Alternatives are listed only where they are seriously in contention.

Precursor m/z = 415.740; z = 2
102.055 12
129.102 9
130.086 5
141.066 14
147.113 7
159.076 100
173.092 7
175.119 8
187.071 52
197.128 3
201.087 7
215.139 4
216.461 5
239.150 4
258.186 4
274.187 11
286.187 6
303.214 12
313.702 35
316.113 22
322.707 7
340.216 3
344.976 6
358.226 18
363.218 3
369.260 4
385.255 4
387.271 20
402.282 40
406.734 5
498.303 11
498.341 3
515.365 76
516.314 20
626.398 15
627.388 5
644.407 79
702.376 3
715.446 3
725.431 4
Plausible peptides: not identified
Precursor neutral mass: 829.465 Da

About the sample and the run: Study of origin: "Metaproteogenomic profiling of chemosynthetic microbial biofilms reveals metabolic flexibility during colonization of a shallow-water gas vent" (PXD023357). Proteolytic enzyme: trypsin.